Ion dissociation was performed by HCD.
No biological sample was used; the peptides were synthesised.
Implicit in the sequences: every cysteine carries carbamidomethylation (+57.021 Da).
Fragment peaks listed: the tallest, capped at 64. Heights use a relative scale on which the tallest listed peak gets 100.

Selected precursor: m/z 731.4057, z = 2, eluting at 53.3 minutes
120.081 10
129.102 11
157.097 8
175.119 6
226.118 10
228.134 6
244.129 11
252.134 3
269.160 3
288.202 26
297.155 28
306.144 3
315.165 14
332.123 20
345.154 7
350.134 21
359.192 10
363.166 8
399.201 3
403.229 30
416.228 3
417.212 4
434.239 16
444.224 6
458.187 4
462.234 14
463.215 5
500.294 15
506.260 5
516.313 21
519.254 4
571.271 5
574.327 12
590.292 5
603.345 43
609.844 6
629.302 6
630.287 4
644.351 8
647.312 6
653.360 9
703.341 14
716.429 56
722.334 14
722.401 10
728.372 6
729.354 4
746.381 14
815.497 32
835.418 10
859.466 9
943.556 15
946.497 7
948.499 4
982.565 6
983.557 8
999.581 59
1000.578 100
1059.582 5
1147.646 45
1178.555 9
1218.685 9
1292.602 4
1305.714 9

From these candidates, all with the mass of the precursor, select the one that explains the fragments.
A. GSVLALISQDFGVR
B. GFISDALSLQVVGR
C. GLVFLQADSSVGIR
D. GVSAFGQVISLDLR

D - GVSAFGQVISLDLR.

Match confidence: very strong, 99%
Interpreted peaks: 120.081 (Imm-F), 129.102 (a2), 157.097 (b2), 175.119 (y1), 226.118 (b3-H2O), 228.134 (QV internal), 244.129 (b3), 288.202 (y2), 297.155 (b4-H2O), 306.144 (SAF internal), 315.165 (b4), 363.166 (SAFG internal), 403.229 (y3), 434.239 (a5), 444.224 (b5-H2O), 462.234 (b5), 516.313 (y4), 519.254 (b6), 574.327 (y10^2+), 603.345 (y5), 609.844 (y11^2+), 629.302 (b7-H2O), 630.287 (b7-NH3), 644.351 (y12-H2O^2+), 647.312 (b7), 653.360 (y12^2+), 716.429 (y6), 722.401 (precursor-H2O^2+), 728.372 (b8-H2O), 729.354 (b8-NH3), 746.381 (b8), 815.497 (y7), 859.466 (b9), 943.556 (y8), 946.497 (b10), 982.565 (y9-H2O), 983.557 (y9-NH3), 1000.578 (y9), 1059.582 (b11), 1147.646 (y10), 1218.685 (y11), 1305.714 (y12)